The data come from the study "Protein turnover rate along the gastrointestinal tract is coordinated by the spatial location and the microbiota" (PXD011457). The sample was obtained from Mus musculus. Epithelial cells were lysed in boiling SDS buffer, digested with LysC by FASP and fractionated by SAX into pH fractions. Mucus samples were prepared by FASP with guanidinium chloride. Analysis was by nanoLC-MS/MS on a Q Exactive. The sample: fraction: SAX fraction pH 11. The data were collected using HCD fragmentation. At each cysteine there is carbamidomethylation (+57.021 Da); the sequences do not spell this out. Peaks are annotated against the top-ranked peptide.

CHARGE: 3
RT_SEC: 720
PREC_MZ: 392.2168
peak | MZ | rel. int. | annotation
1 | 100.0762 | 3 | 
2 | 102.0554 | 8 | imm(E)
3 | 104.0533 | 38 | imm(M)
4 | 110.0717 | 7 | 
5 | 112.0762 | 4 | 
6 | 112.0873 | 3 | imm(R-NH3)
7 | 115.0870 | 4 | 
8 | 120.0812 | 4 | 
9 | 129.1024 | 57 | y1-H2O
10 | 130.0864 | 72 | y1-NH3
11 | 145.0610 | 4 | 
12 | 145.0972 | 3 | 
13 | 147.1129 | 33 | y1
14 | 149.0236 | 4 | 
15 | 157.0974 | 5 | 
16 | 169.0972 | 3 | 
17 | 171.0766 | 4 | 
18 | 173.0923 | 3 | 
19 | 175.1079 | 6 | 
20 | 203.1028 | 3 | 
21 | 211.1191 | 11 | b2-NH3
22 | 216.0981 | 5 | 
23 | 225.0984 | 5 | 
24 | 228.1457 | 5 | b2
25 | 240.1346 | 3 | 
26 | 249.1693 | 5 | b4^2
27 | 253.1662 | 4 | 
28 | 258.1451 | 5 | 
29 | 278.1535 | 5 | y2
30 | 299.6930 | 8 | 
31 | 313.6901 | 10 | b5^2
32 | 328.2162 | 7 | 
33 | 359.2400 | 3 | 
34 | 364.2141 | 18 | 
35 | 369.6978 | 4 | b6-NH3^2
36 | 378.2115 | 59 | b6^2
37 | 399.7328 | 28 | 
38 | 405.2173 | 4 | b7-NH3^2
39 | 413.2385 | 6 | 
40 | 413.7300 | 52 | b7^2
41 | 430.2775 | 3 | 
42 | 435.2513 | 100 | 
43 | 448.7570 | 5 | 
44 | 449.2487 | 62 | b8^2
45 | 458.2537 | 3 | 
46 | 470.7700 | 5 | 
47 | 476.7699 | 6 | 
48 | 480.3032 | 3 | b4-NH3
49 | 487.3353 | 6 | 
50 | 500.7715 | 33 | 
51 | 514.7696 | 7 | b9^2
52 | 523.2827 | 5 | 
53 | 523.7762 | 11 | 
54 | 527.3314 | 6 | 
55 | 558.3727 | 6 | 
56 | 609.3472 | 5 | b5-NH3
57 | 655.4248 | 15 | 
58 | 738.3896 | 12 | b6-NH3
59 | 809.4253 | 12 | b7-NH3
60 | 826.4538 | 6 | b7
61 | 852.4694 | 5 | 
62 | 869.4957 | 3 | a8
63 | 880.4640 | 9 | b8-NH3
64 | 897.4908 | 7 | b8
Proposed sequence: ARLREEAAMK
ID confidence: 0.99
Mods: none
Formula: C48H87N17O15S
Error: -0.2 ppm
Intensity explained: 58%
Cleavages seen: 7 of 9
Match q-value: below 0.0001
Protein's organism: Mus musculus
Residues the ladder does not order: A1-R2, L3-R4